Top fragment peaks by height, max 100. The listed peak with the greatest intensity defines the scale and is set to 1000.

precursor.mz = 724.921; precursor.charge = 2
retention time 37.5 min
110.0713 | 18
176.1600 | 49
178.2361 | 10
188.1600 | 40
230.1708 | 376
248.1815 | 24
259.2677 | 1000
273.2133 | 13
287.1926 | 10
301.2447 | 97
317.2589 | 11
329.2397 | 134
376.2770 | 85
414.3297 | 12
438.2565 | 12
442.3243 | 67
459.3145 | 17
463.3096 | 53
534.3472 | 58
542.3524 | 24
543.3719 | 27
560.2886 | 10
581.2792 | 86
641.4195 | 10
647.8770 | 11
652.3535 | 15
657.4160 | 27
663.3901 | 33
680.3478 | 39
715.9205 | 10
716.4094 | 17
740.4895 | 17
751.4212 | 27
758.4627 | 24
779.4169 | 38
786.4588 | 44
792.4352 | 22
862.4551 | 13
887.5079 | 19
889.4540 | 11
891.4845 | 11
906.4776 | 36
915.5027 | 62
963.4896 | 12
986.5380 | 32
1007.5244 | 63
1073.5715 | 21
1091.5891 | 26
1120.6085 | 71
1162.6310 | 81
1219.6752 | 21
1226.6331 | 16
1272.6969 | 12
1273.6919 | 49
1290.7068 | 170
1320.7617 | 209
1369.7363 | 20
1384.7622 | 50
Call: [+229.1629]-VLTNEEASK[+229.1629] (confident)
Mods: a TMT 6/10/11-plex tag on the N-terminus and a TMT 6/10/11-plex tag on K9
Elemental formula: C57[13C]8H111N13[15N]2O21
Calculated monoisotopic mass: 1447.8288 Da
Explained intensity: 39%
Bonds covered: 8 of 8
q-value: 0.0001
Protein match: ATP-dependent protease ATPase subunit ClpY (clpY, P39778)
Order not fixed by the main ion series: none
Fragment assignments:
whole tag	230.17
a1	301.24
b1	329.24
y1	376.28
a2	414.33
b2	442.32
y2	463.31
y3	534.35
b3	543.37
b4	657.42
y4	663.39
precursor-H2O++	715.92
precursor-NH3++	716.41
a5	758.46
b5	786.46
y5	792.44
a6	887.51
y6-NH3	889.45
y6	906.48
b6	915.50
b7	986.54
y7	1007.52
b8	1073.57
y8	1120.61

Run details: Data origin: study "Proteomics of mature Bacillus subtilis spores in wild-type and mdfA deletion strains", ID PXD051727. The origin of the sample is Bacillus subtilis PY79. Sample details: strain: PY79; material: mature spores; extract: high pH reversed-phase peptide fraction; fraction: 3. The protease used was trypsin. Instrument for these spectra: Orbitrap Fusion.